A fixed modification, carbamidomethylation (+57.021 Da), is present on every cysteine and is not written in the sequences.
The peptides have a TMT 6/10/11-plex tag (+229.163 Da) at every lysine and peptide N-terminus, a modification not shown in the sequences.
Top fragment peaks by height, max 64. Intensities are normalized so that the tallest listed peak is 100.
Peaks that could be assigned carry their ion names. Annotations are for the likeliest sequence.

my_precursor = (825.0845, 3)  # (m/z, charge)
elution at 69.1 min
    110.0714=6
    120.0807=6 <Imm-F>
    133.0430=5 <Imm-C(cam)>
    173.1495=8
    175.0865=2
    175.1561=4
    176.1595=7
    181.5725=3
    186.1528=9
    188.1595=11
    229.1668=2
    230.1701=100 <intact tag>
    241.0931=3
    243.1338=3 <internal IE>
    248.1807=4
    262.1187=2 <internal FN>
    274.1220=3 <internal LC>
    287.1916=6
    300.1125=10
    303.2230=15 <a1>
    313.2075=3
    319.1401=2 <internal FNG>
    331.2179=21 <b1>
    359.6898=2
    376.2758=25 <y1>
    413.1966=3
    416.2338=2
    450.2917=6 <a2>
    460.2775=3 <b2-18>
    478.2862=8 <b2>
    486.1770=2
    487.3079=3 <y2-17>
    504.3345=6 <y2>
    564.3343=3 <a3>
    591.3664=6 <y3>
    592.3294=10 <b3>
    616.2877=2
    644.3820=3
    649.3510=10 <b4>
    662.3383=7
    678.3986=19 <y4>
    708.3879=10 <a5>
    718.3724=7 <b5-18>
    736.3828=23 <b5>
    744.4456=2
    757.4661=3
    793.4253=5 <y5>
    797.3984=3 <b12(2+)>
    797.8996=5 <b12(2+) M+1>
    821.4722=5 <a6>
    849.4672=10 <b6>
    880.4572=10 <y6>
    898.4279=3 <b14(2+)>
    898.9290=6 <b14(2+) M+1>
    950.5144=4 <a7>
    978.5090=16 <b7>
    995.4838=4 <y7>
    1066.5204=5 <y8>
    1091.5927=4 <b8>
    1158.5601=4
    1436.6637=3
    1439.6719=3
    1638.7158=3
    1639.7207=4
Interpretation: TFNGSIELCRADSDSSQK
Confidence: confident
Bonds covered: 16 of 17; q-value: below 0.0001; Organism: Mus musculus; Neutral mass: 2472.232 Da

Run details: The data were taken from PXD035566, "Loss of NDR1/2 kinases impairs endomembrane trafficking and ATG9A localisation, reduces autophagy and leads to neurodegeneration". The biological source of the sample is Mus musculus. Sample conditions: strain: C57BL/6J background; material: hippocampus; time: postnatal day 20; extract: total proteome (phospho-enrichment flow-through), high-pH reversed-phase fraction; tmt mix: 5 control and 5 Ndr1/2 double knockout hippocampi; fraction: high-pH fraction 4. Protein cleavage by trypsin. The instrument in this experiment was Orbitrap Eclipse; ions were fragmented by HCD.